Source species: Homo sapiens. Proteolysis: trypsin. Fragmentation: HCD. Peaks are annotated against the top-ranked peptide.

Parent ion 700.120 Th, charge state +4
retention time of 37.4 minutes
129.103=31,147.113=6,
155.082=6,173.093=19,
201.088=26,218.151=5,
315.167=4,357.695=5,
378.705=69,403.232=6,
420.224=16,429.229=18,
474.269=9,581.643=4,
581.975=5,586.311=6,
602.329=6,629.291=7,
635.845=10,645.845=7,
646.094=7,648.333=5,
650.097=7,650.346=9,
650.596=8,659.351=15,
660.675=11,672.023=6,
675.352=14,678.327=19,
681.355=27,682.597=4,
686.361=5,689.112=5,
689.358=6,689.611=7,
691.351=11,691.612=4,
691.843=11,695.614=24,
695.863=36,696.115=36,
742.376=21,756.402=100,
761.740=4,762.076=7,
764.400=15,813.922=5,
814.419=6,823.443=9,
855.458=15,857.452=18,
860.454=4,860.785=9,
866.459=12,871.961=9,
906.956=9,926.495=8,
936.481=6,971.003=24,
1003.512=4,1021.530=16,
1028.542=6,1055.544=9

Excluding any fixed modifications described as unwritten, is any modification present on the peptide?
No, none to report.

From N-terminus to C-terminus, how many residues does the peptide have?
Its length is 27 residues.

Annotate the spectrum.
y1 +K: 147.11
y2 +A: 218.15
y4 +GQ: 403.23
y5 +A: 474.27
y6 +Q: 602.33
y7 +G: 659.35
y8 +P: 756.40
y8++: 378.71
y9 +T: 857.45
y9++: 429.23
y12++ +GEK: 586.31
y13++ +V: 635.85
y17++: 871.96
y17+++: 581.64
y18++ +E: 936.48
y19+++ +A: 648.33
y20++ +L: 1028.54
y22+++ +NI: 761.74
y24+++ +GK: 823.44
y25+++ +E: 866.46
y25++++: 650.10
b2 +AE: 201.09
b6: 629.29
b7 +I: 742.38
b8 +L: 855.46
b9 +A: 926.50
b10 +E: 1055.54
b15++: 813.92
b17++ +GE: 906.96
b18++ +K: 971.00
b19++ +T: 1021.53
b19+++: 681.36
y1-H2O: 129.10
y9-H2O++: 420.22
b13-NH3++: 691.35
a2: 173.09
parent-H2O++++: 695.61
parent-NH3++++: 695.86
internal-PG: 155.08
internal-EGK: 315.17
y17+++ 13C: 581.98
y25++++ 13C: 650.35
y25++++ 13C2: 650.60
parent-NH3++++ 13C: 696.12
y22+++ 13C: 762.08
b15++ 13C: 814.42

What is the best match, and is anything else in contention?
AEEGKNILAESQKEVGEKTPGQAGQAK, probability 0.99